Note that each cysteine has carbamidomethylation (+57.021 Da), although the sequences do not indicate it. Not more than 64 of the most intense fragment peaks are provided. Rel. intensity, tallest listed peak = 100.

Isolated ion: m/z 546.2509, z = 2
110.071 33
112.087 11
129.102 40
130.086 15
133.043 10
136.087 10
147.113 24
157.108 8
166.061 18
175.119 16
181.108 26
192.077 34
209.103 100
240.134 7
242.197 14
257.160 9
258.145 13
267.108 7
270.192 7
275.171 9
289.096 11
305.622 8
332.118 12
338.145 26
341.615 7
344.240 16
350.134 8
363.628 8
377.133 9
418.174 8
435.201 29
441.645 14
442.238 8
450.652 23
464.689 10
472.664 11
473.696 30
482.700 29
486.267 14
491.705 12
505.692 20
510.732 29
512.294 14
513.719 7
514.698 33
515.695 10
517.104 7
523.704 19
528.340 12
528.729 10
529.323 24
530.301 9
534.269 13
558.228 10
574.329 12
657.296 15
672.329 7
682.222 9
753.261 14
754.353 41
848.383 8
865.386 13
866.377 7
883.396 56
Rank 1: AHEGYVCQK
Confidence: secure, 99%
Close rivals: none in contention
PTMs: only the fixed ones | Mass error: +0.6 ppm | Intensity explained: 50% | Backbone bonds with an ion: 7 of 8 | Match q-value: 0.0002 | Protein: Transcription factor IIIA (GTF3A, Q92664) | Position in protein: 185-193 | Measured neutral mass: 1090.487 Da | Order not shown by the fragments: G4-Y5
Assigned peaks:
110.07,H immonium
129.10,y1-H2O
130.09,y1-NH3
133.04,C(cam) immonium
147.11,y1
181.11,a2
209.10,b2
257.16,y2-H2O
258.15,y2-NH3
267.11,int HE
275.17,y2
289.10,int CQ
338.15,b3
350.13,int EGY
418.17,y3-NH3
435.20,y3
510.73,y8^2
534.27,y4
558.23,b5
657.30,b6
754.35,y6
865.39,y7-H2O
866.38,y7-NH3
883.40,y7

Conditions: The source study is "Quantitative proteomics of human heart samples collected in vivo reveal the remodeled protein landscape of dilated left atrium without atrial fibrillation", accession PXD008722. organism=Homo sapiens. Sample conditions: material: right atrium biopsy; clinical group: mitral valve regurgitation; fraction: 1. For digestion, trypsin was used. Fragmentation was carried out by HCD, with Q Exactive as the instrument.